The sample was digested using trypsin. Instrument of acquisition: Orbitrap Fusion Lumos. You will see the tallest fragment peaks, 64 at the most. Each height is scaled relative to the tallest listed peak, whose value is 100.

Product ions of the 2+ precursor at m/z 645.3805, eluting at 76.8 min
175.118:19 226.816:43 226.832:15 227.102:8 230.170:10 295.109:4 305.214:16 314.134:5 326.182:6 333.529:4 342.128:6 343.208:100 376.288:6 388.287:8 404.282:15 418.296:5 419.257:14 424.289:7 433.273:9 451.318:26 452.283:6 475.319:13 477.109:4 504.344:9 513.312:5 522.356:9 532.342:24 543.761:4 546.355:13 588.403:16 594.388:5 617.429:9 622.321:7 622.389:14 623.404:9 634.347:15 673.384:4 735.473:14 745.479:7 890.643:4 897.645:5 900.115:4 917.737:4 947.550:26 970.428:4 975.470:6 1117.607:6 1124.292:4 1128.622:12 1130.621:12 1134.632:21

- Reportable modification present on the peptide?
  Yes. What should be reported: a TMTpro tag on the N-terminus.

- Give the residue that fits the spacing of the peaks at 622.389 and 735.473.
  Observed 113.084, residue mass 113.084, matched to leucine or isoleucine (L/I).

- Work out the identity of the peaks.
  175.12 y1; 305.21 cleaved tag; 326.18 y3-NH3; 343.21 y3; 424.29 a1; 452.28 b1; 594.39 a3; 622.39 b3; 735.47 b4; 947.55 b6

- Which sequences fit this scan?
  (+304.21)-FGLLPDPAR (strong, 90%)